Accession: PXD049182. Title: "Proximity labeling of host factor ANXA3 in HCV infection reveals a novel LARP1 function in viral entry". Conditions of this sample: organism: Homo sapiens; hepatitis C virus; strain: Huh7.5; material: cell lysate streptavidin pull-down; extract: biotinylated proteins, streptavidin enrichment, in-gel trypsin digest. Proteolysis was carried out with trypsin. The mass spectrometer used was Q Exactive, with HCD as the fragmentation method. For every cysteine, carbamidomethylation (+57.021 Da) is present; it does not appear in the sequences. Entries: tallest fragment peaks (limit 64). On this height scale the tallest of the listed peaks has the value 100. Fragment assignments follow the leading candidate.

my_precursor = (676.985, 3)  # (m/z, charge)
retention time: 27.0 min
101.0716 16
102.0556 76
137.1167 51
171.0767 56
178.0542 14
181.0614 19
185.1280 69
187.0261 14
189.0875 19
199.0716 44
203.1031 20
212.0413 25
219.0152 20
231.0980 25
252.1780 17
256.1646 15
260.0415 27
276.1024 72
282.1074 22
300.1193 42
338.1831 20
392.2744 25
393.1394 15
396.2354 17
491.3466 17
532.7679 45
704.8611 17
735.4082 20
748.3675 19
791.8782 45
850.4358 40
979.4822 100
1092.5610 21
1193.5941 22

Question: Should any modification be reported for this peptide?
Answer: Yes: a heavy SILAC label on K16 and a heavy SILAC label on R18.

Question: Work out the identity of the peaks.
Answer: [(979.4822, "y8"), (102.0556, "a1"), (185.1280, "y1"), (791.8782, "y14^2+"), (199.0716, "b2-H2O"), (300.1193, "b3-H2O"), (850.4358, "y7"), (231.0980, "int TE"), (392.2744, "y3"), (1193.5941, "y10"), (1092.5610, "y9"), (203.1031, "int TT"), (735.4082, "y6"), (748.3675, "y13^2+"), (189.0875, "a2"), (704.8611, "y12^2+"), (491.3466, "y4"), (256.1646, "y2")]

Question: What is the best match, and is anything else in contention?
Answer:
* ESTESSNTTIEDEDVK[Label:13C(6)15N(2)]AR[Label:13C(6)15N(4)] | 99%

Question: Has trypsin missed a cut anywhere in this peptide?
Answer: The peptide contains none.

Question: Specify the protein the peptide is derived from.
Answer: Calcium/calmodulin-dependent protein kinase type II subunit delta (CAMK2D, Q13557, Homo sapiens), residues 329 to 346.